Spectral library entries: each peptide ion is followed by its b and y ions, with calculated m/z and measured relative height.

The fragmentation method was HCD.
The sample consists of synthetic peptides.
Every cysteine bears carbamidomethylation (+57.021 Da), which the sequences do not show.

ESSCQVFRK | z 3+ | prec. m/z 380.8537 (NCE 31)
147.113 13 y1+
152.111 1 y2++
217.082 2 b2+
225.645 16 y3++
275.179 9 y4++
303.214 26 y2+
339.208 6 y5++
419.224 67 y6++
450.282 100 y3+
462.740 69 y7++
506.256 16 y8++
549.351 82 y4+
677.409 75 y5+
837.440 11 y6+

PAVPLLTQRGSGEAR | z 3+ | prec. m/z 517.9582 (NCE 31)
169.097 32 b2+
175.119 6 y1+
246.156 3 y2+
268.166 10 b3+
365.218 5 b4+
430.720 1 y8++
478.302 3 b5+
481.244 3 y9++
517.311 7 b10++
537.786 4 y10++
576.274 1 y6+
594.328 5 y11++
642.855 100 y12++
653.859 3 b13++
692.389 17 y13++
727.907 14 y14++
732.375 6 y7+

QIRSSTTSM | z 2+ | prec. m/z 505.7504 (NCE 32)
150.058 100 y1+
237.090 86 y2+
242.150 2 b2+
337.185 1 b6++
338.138 4 y3+
387.709 2 b7++
398.251 6 b3+
431.225 2 b8++
485.283 4 b4+
572.315 8 b5+
673.363 31 b6+
769.351 15 y7+
774.410 54 b7+
861.442 33 b8+
882.435 3 y8+

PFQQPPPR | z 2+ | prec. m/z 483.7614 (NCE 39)
175.119 88 y1+
245.128 33 b2+
272.172 16 y2+
373.187 28 b3+
466.277 100 y4+
722.394 39 y6+
869.463 37 y7+

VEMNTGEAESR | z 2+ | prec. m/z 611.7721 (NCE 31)
175.119 16 y1+
229.118 100 b2+
262.151 14 y2+
360.159 9 b3+
391.194 7 y3+
462.231 26 y4+
497.717 7 y9++
562.238 6 y10++
591.273 12 y5+
648.295 70 y6+
749.342 64 y7+
863.385 60 y8+
994.426 72 y9+
1123.468 10 y10+

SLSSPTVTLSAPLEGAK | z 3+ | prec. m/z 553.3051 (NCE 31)
147.113 16 y1+
201.123 96 b2+
275.171 13 y3+
288.155 10 b3+
307.679 6 y6++
404.214 9 y4+
472.240 6 b5+
614.351 63 y6+
642.364 51 y13++
685.388 7 y7+
685.880 5 y14++
772.420 24 y8+
885.504 44 y9+
986.552 100 y10+
1085.620 23 y11+

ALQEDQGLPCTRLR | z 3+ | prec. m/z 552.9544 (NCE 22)
175.119 1 y1+
185.128 19 b2+
313.187 8 b3+
353.195 1 y5++
401.721 12 y6++
442.230 2 b4+
458.263 2 y7++
486.774 10 y8++
550.803 12 y9++
557.257 1 b5+
608.317 19 y10++
672.838 53 y11++
685.315 1 b6+
736.867 100 y12++
741.872 1 b13++
793.409 2 y13++
855.421 1 b8+

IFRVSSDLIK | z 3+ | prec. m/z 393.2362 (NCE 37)
147.113 74 y1+
209.134 2 b3++
260.197 21 y2+
261.160 2 b2+
373.281 7 y3+
417.261 6 b3+
459.274 2 y8++
532.809 6 y9++
761.440 4 y7+
805.420 100 b7+
918.504 9 b8+

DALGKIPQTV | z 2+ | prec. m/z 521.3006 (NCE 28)
118.086 13 y1+
187.071 73 b2+
219.134 57 y2+
300.155 20 b3+
347.193 4 y3+
348.208 3 b7++
357.177 6 b4+
412.237 2 b8++
428.269 13 y8++
444.245 81 y4+
462.761 8 b9++
485.272 11 b5+
557.329 12 y5+
598.356 53 b6+
685.424 8 y6+
695.409 6 b7+
742.446 100 y7+
823.467 39 b8+
855.530 39 y8+
924.515 9 b9+

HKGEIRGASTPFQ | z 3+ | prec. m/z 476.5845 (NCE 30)
147.076 76 y1+
266.161 13 b2+
294.145 9 y2+
323.183 1 b3+
361.209 1 b6++
391.198 7 y3+
425.238 1 b8++
452.225 2 b4+
468.754 7 b9++
488.764 2 y9++
492.245 1 y4+
519.278 100 b10++
565.309 1 b5+
567.804 22 b11++
581.796 1 y11++
641.339 36 b12++
849.469 1 b8+
936.501 1 b9+
1037.549 3 b10+

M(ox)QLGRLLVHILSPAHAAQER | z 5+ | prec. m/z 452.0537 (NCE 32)
175.119 29 y1+
252.132 3 y4++
276.101 3 b2+
304.162 8 y2+
356.180 60 y6++
391.699 10 y7++
398.219 3 y11+++
414.742 3 b7++
432.220 18 y3+
440.225 79 y8++
443.906 20 y12+++
464.276 8 b8++
483.741 70 y9++
492.290 11 b13+++
503.257 59 y4+
532.805 9 b9++
540.283 30 y10++
574.294 100 y5+
596.825 15 y11++
711.353 25 y6+
782.390 14 y7+
879.443 18 y8+
927.544 17 b8+
966.475 9 y9+
1041.568 3 b19++
1079.559 3 y10+

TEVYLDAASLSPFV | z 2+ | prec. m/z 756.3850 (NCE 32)
118.086 3 y1+
231.098 47 b2+
265.155 31 y2+
330.166 29 b3+
362.207 100 y3+
449.239 29 y4+
493.229 7 b4+
606.313 7 b5+
721.340 7 b6+
792.377 9 b7+
863.415 8 b8+
950.447 4 b9+

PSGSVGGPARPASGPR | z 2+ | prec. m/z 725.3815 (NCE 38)
175.119 43 y1+
185.092 41 b2+
242.114 40 b3+
272.172 14 y2+
329.146 76 b4+
329.193 13 y3+
416.225 11 y4+
428.214 14 b5+
454.757 12 y9++
483.267 15 y10++
485.235 3 b6+
487.262 4 y5+
511.778 19 y11++
561.312 14 y12++
584.315 100 y6+
604.828 8 y13++
633.339 20 y14++
638.326 4 b15++
676.855 30 y15++
740.416 3 y7+
866.448 34 b10+
908.506 3 y9+
963.501 14 b11+
965.528 6 y10+
1022.549 10 y11+
1034.538 6 b12+
1121.570 5 b13+
1178.591 12 b14+
1275.644 10 b15+

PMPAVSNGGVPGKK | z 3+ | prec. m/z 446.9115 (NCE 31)
147.113 21 y1+
215.145 19 y4++
229.101 22 b2+
275.208 4 y2+
321.700 2 y7++
332.229 8 y3+
397.190 23 b4+
429.282 100 y4+
496.259 45 b5+
528.350 2 y5+
555.817 33 y12++
583.291 10 b6+
585.372 7 y6+
642.393 20 y7+
756.436 9 y8+
811.377 2 b9+
843.468 15 y9+
942.537 8 y10+
1013.574 7 y11+